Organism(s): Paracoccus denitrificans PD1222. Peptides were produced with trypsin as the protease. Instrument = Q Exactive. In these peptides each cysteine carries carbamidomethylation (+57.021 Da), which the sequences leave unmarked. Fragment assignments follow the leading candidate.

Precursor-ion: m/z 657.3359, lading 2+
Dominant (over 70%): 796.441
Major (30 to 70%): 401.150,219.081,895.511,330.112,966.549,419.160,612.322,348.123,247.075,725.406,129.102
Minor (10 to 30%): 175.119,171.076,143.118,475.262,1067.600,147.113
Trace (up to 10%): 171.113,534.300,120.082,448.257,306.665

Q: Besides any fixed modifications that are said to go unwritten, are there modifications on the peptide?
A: No, none to report.

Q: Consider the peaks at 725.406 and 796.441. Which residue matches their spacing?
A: The distance between the peaks is 71.035, which fits the residue mass of alanine (A), 71.037.

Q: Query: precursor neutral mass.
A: 1312.657 Da; that is (m/z − 1.00728) times 2.

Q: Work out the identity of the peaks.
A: y1 175.119; y4 475.262; y5 612.322; y6 725.406; y7 796.441; y8 895.511; y8 2+ 448.257; y9 966.549; y10 1067.600; y10 2+ 534.300; b2 247.075; b3 348.123; b4 419.160; b3-H2O 330.112; b4-H2O 401.150; a2 219.081; int(AV-CO) 143.118; int(AV) 171.113

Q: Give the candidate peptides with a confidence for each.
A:
- DMTAVALHQTAR (confidence 99%)

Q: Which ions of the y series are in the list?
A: y1, y4, y5, y6, y7, y8, y9 and y10.

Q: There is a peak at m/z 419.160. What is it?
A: At m/z 419.160: b4, corresponding to the first 4 residues (DMTA), charge 1+.

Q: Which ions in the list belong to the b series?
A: b2, b3 and b4.